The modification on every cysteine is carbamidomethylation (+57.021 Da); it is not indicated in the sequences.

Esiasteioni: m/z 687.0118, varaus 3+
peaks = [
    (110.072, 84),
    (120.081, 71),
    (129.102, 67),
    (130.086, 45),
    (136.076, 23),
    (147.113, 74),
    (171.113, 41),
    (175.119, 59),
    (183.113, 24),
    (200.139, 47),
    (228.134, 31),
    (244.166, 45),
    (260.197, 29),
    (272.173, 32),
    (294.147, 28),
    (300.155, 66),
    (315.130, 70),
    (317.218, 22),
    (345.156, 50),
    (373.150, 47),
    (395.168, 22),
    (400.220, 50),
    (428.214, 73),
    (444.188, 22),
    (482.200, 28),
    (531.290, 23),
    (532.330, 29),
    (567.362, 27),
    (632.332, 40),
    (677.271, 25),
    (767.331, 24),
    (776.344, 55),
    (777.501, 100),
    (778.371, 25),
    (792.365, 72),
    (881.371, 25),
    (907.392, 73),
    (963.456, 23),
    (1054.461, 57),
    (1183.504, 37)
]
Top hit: GAEHSIGDNEGNTPLHLAVK (90%)
Modifications: none
Mass error: +0.3 ppm
Matched intensity: 29%
Bonds covered: 8 of 19
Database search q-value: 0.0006
Residues the ladder does not order: G1-H4, I6-D8, E10-T13, P14-L15, H16-L17, A18-V19
Matched peaks:
* 777.501 = y7
* 110.072 = imm(H)
* 147.113 = y1
* 129.102 = y1-18
* 130.086 = y1-17
* 482.200 = b5
* 567.362 = y5
* 881.371 = b9
* 767.331 = b8
* 395.168 = b4
* 317.218 = y3

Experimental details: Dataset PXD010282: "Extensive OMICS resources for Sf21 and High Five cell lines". Species listed for the study: Spodoptera frugiperda and Trichoplusia ni. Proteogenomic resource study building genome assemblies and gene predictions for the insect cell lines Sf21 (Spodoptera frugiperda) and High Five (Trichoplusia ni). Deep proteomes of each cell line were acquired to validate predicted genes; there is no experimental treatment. The sample: strain: Sf21; material: cells; extract: tryptic peptides, high pH reversed-phase prefractionated; method: MaxQuant Andromeda peak list, HCD FTMS. Digested with trypsin. These are deconvoluted peaks, so an ion of higher charge, the precursor included, can appear at its 1+ m/z.